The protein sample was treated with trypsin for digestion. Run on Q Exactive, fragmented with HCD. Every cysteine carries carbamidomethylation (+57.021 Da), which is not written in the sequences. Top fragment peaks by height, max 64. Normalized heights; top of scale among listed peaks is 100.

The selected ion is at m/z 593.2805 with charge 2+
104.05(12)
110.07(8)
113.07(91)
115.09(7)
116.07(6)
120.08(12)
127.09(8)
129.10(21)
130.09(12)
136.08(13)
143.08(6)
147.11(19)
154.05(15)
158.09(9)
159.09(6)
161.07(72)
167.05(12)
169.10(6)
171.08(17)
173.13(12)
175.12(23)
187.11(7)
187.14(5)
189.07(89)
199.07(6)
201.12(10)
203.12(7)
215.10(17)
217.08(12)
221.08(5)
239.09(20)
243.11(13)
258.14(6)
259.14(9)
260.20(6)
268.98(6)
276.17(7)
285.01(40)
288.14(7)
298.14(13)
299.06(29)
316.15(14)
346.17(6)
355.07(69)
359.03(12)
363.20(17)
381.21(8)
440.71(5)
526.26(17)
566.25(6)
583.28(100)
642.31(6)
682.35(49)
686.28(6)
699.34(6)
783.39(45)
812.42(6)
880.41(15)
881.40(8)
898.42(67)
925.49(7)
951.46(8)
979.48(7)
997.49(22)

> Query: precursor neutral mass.
It is 1184.546 Da, since (m/z − 1.00728) × 2 gives that value.

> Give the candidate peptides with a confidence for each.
{"GMVDTVGYSTR": 0.99}

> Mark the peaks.
104.05 Imm-M | 136.08 Imm-Y | 158.09 y1-NH3 | 161.07 a2 | 173.13 internal TV-CO | 175.12 y1 | 187.11 internal VD-CO | 189.07 b2 | 199.07 internal DT-H2O | 201.12 internal TV | 215.10 internal VD | 217.08 internal DT | 258.14 internal TVG | 259.14 y2-NH3 | 276.17 y2 | 288.14 b3 | 298.14 internal VDT-H2O | 316.15 internal VDT | 346.17 y3-NH3 | 363.20 y3 | 440.71 y8-H2O 2+ | 526.26 y4 | 566.25 y5-NH3 | 583.28 y5 | 682.35 y6 | 783.39 y7 | 880.41 y8-H2O | 881.40 y8-NH3 | 898.42 y8 | 979.48 y9-H2O | 997.49 y9

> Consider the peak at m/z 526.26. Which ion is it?
For m/z 526.26, the assignment is y4: the last 4 residues (YSTR), charge 1+.